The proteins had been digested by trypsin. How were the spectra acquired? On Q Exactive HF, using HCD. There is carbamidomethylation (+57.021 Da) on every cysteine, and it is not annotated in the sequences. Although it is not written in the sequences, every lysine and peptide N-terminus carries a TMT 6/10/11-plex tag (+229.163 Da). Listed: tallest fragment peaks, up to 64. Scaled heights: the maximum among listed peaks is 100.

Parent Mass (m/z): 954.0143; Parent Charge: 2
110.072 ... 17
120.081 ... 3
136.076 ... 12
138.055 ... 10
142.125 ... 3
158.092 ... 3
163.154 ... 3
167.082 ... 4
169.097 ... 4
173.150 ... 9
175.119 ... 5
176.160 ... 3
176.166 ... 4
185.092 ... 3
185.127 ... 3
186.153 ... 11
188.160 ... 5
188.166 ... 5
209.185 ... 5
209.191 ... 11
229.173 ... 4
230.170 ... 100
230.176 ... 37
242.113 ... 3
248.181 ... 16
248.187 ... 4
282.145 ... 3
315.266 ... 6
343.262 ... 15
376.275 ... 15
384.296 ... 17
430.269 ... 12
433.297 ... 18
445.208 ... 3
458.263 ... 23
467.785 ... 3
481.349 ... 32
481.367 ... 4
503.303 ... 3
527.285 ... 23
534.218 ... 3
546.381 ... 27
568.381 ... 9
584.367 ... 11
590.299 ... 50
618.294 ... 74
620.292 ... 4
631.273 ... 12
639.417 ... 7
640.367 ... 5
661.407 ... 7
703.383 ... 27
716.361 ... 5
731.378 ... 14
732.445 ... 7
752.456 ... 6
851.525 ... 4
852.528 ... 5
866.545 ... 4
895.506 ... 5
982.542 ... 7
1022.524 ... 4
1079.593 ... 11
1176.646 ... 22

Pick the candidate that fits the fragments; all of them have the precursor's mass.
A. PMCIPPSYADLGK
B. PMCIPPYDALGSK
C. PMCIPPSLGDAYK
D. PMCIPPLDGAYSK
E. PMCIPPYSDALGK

(A)
Ion matches (b and y): 12 for A, 7 for B, 8 for C, 7 for D and 10 for E.

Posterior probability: 0.99
Fragment ions: immonium Y (136.08), intact tag (230.17), int PPS (282.15), y1+ (376.28), a2+ (430.27), y2+ (433.30), int PPSY (445.21), b2+ (458.26), int PSYAD (534.22), y3+ (546.38), a3+ (590.30), b3+ (618.29), int PPSYAD (631.27), y4+ (661.41), a4+ (703.38), b4+ (731.38), y5+ (732.45), y6+ (895.51), y7+ (982.54), y8+ (1079.59), y9+ (1176.65)